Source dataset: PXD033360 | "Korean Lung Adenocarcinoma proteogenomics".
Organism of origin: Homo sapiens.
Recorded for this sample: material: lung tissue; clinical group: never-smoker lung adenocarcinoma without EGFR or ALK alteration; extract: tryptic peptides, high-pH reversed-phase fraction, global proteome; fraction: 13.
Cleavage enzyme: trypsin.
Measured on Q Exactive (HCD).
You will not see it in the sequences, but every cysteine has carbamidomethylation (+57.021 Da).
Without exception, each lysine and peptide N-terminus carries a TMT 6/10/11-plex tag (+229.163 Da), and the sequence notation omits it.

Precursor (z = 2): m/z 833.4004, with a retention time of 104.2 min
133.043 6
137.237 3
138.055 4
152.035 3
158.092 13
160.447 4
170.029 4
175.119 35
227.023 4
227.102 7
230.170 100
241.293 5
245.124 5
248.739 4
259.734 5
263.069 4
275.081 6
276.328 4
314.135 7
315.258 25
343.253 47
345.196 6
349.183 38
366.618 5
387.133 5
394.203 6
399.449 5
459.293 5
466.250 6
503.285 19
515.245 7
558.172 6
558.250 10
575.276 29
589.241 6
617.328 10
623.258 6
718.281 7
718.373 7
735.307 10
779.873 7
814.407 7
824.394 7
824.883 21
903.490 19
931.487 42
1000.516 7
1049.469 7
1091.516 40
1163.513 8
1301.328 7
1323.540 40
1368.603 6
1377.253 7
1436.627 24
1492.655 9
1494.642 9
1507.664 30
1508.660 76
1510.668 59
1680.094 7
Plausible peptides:
1. LCNTNVCPESSR: very strong, 99%
Modified residues: only the fixed ones | Elemental formula: C63[13C]4H113N20[15N]O24S2 | Bond coverage: 8 of 11 | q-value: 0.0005 | From protein: Thrombospondin type-1 domain-containing protein 4 (THSD4, Q6ZMP0) | Protein positions: 300-311 | Protein's organism: Homo sapiens | Order taken from the database: N5-V6, P8-E9
Fragment ions: 133.043 [immonium C(cam)], 158.092 [y1-NH3+], 175.119 [y1+], 227.102 [int(PE)], 230.170 [tag ion], 245.124 [y2-NH3+], 275.081 [int(CN)], 314.135 [int(PES)], 315.258 [a1+], 343.253 [b1+], 349.183 [y3+], 387.133 [int(CPE)], 503.285 [b2+], 558.250 [y5-NH3+], 575.276 [y5+], 617.328 [b3+], 718.281 [y6-NH3+], 718.373 [b4+], 735.307 [y6+], 814.407 [b5-H2O+], 824.394 [precursor-H2O++], 824.883 [precursor-NH3++], 903.490 [a6+], 931.487 [b6+], 1049.469 [y9+], 1091.516 [b7+], 1163.513 [y10+], 1323.540 [y11+]